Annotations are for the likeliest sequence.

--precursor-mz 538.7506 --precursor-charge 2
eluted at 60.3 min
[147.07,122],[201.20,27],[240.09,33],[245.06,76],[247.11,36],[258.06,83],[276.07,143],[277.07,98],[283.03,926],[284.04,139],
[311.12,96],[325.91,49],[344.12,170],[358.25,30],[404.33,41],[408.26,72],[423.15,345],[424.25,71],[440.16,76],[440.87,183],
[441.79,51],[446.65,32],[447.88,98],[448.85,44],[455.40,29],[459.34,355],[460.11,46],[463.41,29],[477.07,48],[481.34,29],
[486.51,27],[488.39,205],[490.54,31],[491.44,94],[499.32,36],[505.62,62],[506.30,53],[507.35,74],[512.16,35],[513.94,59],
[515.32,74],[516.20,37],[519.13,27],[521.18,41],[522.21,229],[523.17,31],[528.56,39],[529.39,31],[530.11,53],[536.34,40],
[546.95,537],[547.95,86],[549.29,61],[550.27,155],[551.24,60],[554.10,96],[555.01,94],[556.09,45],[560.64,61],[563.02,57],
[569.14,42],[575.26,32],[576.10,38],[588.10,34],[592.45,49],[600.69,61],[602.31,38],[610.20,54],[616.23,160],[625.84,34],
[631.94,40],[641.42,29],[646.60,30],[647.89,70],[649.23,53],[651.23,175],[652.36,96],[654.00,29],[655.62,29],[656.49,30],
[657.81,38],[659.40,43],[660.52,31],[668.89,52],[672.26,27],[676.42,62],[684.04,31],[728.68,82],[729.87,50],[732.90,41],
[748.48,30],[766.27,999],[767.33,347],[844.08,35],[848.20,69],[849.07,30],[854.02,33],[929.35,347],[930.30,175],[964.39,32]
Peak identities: 147.07: y1 +K | 276.07: y2 +E | 423.15: y3 +F | 522.21: y4 +V | 651.23: y5 +E | 766.27: y6 +D | 929.35: y7 +Y | 311.12: b2 +FY | 258.06: y2-H2O | 283.03: a2 | 424.25: y3 iso1 | 523.17: y4 iso1 | 652.36: y5 iso1 | 767.33: y6 iso1
Leading candidate: FYDEVFEK [very high, 99%]
PTMs: none
Formula: C52H69N9O16
Monoisotopic mass: 1075.4862 Da
Precursor mass error: +0.4 ppm
Intensity explained: 41%
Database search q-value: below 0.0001
Protein: CoA binding domain protein (HMPREF0389_00226, D6GRM0)
Residues: 272-279
Species: Filifactor alocis
Neutral mass: 1075.487 Da

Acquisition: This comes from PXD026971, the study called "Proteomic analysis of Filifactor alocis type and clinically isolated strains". Origin (species): Filifactor alocis. The sample: material: cells; medium: fastidious anaerobe agar; time: 3 days; extract: tryptic digest (PreOmics iST). Protein cleavage by trypsin. For these measurements the instrument was Orbitrap Fusion and fragmentation was done by HCD. Fragment tolerance: 0.5 m/z.